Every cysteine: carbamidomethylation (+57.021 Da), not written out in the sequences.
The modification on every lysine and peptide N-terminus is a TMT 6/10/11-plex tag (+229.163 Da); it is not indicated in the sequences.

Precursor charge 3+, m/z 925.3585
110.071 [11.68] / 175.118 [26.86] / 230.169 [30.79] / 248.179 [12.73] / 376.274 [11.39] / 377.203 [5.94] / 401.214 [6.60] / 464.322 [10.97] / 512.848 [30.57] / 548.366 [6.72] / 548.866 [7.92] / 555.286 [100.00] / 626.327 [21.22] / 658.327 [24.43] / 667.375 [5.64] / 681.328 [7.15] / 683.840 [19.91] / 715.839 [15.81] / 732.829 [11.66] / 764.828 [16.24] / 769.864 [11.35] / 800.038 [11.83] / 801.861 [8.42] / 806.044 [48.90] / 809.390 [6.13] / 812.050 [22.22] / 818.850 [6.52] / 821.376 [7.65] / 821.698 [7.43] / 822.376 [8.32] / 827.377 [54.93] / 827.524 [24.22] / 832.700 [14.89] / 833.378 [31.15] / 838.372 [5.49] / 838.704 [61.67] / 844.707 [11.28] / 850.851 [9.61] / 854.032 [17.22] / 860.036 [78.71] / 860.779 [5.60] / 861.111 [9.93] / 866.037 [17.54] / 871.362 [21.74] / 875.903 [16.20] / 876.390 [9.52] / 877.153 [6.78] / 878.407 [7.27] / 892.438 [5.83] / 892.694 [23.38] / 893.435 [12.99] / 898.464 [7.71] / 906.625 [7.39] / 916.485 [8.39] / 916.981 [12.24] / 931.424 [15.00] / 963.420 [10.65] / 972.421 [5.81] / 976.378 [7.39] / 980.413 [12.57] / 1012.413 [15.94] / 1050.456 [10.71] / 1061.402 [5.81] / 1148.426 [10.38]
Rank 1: M(ox)LVEEDRNT(ph)DGDS(ph)QGS(ph)PGPER
Confidence: 55%
Competing matches: -
Fragment matches: 175.118 is y1; 401.214 is y3; 555.286 is y5; 377.203 is b1; 764.828 is b10^2+; 850.851 is b12^2+; 681.328 is y7-H3PO4; 809.390 is y8-H3PO4; 976.378 is y9-H3PO4; 1148.426 is y11-H3PO4; 898.464 is b6-CH4SO; 658.327 is b9-H3PO4^2+; 715.839 is b10-H3PO4^2+; 801.861 is b12-H3PO4^2+; 1061.402 is b16-H3PO4^2+; 892.694 is precursor-H3PO4^3+; 230.169 is whole tag

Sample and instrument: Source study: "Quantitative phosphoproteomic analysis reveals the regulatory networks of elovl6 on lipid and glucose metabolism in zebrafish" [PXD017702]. The origin of the sample is Danio rerio. Sample conditions: material: liver; extract: IMAC phosphopeptide enrichment; tmt mix: wild type and elovl6 knockout livers. Protease: trypsin. Run on Q Exactive Plus, fragmented with HCD.